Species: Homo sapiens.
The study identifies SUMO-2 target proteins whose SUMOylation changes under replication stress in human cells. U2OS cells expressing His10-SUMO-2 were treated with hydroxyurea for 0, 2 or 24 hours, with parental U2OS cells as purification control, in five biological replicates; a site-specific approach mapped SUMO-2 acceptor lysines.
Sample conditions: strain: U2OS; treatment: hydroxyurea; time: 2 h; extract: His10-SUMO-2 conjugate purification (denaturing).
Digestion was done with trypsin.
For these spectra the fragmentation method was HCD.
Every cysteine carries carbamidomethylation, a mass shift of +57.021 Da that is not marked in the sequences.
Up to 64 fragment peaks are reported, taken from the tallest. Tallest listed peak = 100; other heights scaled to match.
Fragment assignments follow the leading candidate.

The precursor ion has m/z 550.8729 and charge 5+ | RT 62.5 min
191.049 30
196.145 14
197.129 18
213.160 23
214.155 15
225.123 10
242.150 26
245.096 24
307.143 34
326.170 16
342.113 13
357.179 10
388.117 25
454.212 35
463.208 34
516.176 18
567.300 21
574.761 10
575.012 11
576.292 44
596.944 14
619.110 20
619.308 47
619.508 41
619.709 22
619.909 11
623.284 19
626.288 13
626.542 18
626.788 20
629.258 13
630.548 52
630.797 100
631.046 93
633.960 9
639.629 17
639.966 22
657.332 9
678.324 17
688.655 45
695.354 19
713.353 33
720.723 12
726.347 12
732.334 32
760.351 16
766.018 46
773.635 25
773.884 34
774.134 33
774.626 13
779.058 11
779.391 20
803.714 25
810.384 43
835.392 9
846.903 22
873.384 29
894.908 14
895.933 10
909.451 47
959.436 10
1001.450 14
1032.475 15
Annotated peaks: y17^3 (766.018); y15^3 (688.655); y4 (576.292); y3 (463.208); y5 (713.353); y16^3 (732.334); y6 (873.384); y18^3 (803.714); b2 (213.160); y14^3 M+1 (639.966); y9^2 (623.284); y14^3 (639.629); y15^2 (1032.475); y13^2 (894.908); y7 (1001.450); y13^3 (596.944); y8^2 (574.761); y5^2 (357.179)
Candidate sequences: {"VLQLTMFQHRYSPFQCHICQR at M+1": 0.90}
Modified residues: only the fixed ones
Chemical formula: C121H185N37O31S3
Theoretical neutral mass: 2748.3199 Da
Organism: Homo sapiens
Measured neutral mass: 2749.328 Da (M+1 peak)
Order not shown by the fragments: V1-L2, H9-S12, C19-R21